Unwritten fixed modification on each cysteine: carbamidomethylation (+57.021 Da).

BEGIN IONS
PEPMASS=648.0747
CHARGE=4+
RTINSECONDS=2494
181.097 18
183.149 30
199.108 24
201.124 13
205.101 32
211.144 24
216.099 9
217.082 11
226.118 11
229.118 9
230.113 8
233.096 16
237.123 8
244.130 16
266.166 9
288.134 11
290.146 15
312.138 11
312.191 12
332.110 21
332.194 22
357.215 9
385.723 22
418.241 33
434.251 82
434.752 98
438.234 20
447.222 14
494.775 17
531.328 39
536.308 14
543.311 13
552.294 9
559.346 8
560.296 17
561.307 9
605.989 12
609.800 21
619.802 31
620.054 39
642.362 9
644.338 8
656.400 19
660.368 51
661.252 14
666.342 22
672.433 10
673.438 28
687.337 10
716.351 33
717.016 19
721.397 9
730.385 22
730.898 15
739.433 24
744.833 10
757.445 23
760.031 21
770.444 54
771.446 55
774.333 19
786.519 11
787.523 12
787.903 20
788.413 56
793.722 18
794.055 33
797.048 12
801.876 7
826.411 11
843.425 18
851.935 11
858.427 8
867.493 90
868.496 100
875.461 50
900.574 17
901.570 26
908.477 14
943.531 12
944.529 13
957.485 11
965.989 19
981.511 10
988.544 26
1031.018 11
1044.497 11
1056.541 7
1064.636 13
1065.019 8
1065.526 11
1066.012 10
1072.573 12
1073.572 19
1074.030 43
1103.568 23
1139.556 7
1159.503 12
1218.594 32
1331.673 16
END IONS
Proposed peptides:
* LPTMSEDLQDKIDDLSQEIKDR, 99%
Molecular formula: C108H181N29O42S | Calculated mass: 2588.2640 Da | Precursor error: +2.2 ppm | Matched intensity: 46% | Bond coverage: 20 of 21 | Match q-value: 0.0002 | Order taken from the database: D21-R22
Fragment ions:
183.149: a2
211.144: b2
266.166: y4(2+)
290.146: y2
312.191: b3
332.110: internal-SED
357.215: internal-DKI
418.241: y3
438.234: y7(2+)
494.775: y8(2+)
531.328: y4
552.294: y9(2+)
605.989: y15(3+)
609.800: y10(2+)
619.802: y21(4+)
620.054: y21(4+) iso1
642.362: y5-H2O
644.338: y16(3+)
660.368: y5
661.252: internal-PTMSED
666.342: y11(2+)
687.337: y17(3+)
716.351: y18(3+)
721.397: y12-H2O(2+)
730.385: y12(2+)
760.031: y19(3+)
774.333: b7
787.903: y13(2+)
788.413: y6
793.722: y20(3+)
794.055: y20(3+) iso1
843.425: y14-NH3(2+)
851.935: y14(2+)
858.427: y7-NH3
875.461: y7
908.477: y15(2+)
957.485: y16-NH3(2+)
965.989: y16(2+)
988.544: y8
1065.019: y18-H2O(2+)
1065.526: y18-NH3(2+)
1074.030: y18(2+)
1103.568: y9
1139.556: y19(2+)
1218.594: y10
1331.673: y11

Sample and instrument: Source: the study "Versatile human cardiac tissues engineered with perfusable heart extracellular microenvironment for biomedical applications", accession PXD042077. The biological source of the sample is Sus scrofa domesticus. Decellularized porcine heart extracellular matrix (HEM) hydrogel, used as a scaffold for engineered human cardiac tissues, was profiled by bottom-up proteomics. The design tests reproducibility across production batches from one donor (A#1–A#3) and across different donor hearts (A, B, C). Sample conditions: material: decellularized heart extracellular matrix hydrogel. Digestion: trypsin. Mass spectrometer Q Exactive HF, fragmentation HCD.